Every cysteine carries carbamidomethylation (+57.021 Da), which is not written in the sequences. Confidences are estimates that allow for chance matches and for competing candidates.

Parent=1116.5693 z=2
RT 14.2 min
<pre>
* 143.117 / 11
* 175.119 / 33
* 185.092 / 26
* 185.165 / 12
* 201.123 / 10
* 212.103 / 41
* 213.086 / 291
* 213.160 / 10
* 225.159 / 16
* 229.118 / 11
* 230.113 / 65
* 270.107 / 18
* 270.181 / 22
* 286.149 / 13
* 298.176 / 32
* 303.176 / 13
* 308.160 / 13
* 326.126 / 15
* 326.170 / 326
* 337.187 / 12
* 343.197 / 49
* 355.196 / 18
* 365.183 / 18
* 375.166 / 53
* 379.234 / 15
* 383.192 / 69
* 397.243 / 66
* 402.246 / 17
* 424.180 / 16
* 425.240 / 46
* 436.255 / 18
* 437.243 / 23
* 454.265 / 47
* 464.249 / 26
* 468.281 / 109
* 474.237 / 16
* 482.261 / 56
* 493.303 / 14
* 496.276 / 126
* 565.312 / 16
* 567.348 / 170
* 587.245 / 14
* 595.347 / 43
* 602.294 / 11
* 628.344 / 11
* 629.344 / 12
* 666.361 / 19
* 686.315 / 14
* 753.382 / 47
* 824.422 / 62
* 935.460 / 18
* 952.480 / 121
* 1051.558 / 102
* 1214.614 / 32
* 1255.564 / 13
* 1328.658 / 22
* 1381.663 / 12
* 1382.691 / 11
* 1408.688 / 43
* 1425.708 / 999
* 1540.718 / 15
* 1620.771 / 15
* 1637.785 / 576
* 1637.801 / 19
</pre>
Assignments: 175.119 (y1 +R) | 303.176 (y2 +Q) | 402.246 (y3 +V) | 565.312 (y4 +Y) | 666.361 (y5 +T) | 753.382 (y6 +S) | 824.422 (y7 +A) | 952.480 (y8 +Q) | 1051.558 (y9 +V) | 1214.614 (y10 +Y) | 1328.658 (y11 +N) | 1425.708 (y12 +P) | 1540.718 (y13 +D) | 1637.785 (y14 +P) | 383.192 (b4) | 496.276 (b5 +L) | 595.347 (b6 +V) | 1408.688 (b13) | 286.149 (y2-NH3) | 935.460 (y8-NH3) | 1620.771 (y14-NH3) | 365.183 (b4-H2O) | 143.117 (a2) | 355.196 (a4) | 468.281 (a5) | 567.348 (a6) | 185.092 (internal-PD-CO) | 185.165 (internal-LV-CO) | 201.123 (internal-DL-CO) | 212.103 (internal-PN) | 213.086 (internal-PD) | 213.160 (internal-LV) | 229.118 (internal-DL) | 326.170 (internal-LPD) | 375.166 (internal-PNY) | 424.180 (internal-PDPN) | 425.240 (internal-PDLV) | 474.237 (internal-PNYV) | 587.245 (internal-PDPNY) | 602.294 (internal-PNYVQ) | 686.315 (internal-PDPNYV)
Potential peptides:
  GLPDLVPDPNYVQASTYVQR - confident
Monoisotopic mass: 2231.1222 Da
Precursor error: +0.8 ppm
Share of listed intensity explained: 86%
Backbone bonds with an ion: 16 of 19

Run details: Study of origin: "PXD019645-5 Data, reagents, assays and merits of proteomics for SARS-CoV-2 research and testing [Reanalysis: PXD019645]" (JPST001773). The proteins had been digested by trypsin. The mass spectrometer was Orbitrap Fusion Lumos.